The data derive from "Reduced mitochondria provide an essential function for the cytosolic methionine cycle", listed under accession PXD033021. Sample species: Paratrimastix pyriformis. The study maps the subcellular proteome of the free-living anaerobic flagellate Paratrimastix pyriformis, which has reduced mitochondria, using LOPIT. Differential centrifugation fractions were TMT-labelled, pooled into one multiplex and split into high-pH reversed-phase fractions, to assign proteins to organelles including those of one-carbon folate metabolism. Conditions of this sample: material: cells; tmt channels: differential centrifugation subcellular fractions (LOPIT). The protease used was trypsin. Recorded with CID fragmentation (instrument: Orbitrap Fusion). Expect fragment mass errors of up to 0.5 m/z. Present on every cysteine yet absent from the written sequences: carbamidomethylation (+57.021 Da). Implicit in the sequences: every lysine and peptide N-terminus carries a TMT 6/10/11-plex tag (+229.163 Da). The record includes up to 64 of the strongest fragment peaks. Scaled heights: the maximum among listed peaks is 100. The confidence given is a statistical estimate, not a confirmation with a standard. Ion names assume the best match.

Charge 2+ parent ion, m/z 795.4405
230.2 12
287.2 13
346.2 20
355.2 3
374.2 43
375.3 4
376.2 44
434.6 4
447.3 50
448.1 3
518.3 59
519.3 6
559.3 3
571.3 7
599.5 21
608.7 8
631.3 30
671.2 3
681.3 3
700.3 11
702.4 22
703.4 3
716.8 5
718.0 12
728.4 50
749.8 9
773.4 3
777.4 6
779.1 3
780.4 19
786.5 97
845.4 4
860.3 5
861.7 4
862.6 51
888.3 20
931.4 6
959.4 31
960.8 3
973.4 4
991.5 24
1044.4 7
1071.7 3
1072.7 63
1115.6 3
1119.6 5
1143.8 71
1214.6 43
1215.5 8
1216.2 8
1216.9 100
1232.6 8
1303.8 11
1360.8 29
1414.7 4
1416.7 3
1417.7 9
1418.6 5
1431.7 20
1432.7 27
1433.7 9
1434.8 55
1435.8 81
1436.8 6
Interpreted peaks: 376.2 y1 +K; 447.3 y2 +A; 518.3 y3 +A; 631.3 y4 +L; 702.4 y5 +A; 862.6 y6 +C; 991.5 y7 +E; 1119.6 y8 +Q; 1216.9 y9 +P; 608.7 y9(2+); 1303.8 y10 +S; 287.2 b1 +G; 374.2 b2 +S; 599.5 b4 +PQ; 728.4 b5 +E; 888.3 b6 +C; 959.4 b7 +A; 1072.7 b8 +L; 1214.6 b10 +AA; 973.4 y7-H2O; 346.2 a2; 571.3 a4; 700.3 a5; 931.4 a7; 1044.4 a8; 1115.6 a9; 786.5 precursor-H2O(2+); 375.3 b2 M+1; 448.1 y2 M+1; 519.3 y3 M+1; 703.4 y5 M+1; 1215.5 b10 M+1
Possible peptides:
1. GSPQECALAAK (0.99)
Molecular formula: C62[13C]8H118N16[15N]2O21S | Calculated mass: 1588.8649 Da | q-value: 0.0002 | Source protein: RING-type domain-containing protein (PAPYR_2627, A0ABQ8UUW8) | Precursor neutral mass: 1588.866 Da | Order not fixed by the main ion series: none